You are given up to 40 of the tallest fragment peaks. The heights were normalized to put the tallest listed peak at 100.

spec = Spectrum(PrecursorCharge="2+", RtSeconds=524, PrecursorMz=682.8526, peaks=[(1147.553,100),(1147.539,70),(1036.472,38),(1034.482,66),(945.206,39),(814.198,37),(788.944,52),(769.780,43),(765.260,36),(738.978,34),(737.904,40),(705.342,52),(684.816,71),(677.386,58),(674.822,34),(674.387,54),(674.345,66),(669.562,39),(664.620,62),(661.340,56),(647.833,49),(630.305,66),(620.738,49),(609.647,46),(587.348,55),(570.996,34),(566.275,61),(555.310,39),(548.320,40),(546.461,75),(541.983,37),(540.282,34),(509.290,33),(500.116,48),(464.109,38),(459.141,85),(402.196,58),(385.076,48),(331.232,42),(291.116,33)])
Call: KSGETTTAEEIKA
How sure: good, 90%
Alternative assignments: nothing close
Molecular formula: C56H97N15O24
Explained intensity: 22%
From protein: Medium-chain acyl-CoA ligase ACSF2, mitochondrial (Acsf2, Q8VCW8)
Residues: 559-571
Neutral mass: 1363.691 Da
Order not fixed by the main ion series: K1-E4, A8-E10, K12-A13
Assignments: y3 +IKA = 331.232, b4 = 402.196, b7 +TTT = 705.342, b10 +AEE = 1034.482, b11 +I = 1147.553, y11-H2O++ = 566.275, prec-NH3++ = 674.345

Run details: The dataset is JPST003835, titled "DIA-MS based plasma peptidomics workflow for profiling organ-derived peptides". The biological source of the sample is Mus musculus. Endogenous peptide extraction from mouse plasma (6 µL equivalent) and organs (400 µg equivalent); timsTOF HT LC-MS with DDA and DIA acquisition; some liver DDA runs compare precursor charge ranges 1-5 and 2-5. Sample details: material: liver; extract: endogenous peptide extract. Take into account that no protease digestion was applied to these peptides. MS/MS acquired on timsTOF HT.